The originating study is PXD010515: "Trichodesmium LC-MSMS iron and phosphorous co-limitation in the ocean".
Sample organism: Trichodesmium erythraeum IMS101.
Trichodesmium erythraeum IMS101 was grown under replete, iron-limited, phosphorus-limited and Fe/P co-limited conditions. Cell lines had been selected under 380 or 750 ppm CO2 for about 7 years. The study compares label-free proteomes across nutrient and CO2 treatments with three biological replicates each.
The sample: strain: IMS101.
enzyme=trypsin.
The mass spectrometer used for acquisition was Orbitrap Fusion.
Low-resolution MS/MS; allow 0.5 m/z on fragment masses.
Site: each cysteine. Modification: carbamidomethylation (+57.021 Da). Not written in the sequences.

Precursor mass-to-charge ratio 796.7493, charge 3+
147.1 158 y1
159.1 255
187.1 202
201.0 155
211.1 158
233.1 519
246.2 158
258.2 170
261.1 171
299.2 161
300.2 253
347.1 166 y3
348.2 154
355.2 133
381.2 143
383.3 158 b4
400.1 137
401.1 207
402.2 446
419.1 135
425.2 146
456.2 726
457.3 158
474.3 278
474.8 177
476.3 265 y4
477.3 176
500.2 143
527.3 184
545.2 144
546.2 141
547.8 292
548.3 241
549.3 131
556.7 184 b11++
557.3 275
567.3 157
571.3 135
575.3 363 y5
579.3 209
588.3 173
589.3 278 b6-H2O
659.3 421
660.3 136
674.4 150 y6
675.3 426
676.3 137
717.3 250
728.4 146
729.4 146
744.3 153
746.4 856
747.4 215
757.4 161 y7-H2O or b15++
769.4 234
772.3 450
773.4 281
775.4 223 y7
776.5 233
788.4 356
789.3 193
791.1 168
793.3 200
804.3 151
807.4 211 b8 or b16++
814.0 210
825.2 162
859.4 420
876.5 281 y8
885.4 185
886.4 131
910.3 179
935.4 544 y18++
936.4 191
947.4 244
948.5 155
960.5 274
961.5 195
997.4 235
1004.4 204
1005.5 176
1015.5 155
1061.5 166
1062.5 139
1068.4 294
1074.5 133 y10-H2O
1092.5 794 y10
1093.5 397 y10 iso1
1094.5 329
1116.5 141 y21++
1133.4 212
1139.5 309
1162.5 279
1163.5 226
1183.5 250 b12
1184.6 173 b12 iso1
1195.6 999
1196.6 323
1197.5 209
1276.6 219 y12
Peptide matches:
* VGILHSLSGTM[Oxidation]AISETTVVEAEK (0.99)
PTMs: oxidation on M11
Molecular formula: C102H174N26O37S
Monoisotopic mass: 2387.2254 Da
Precursor error: +0.3 ppm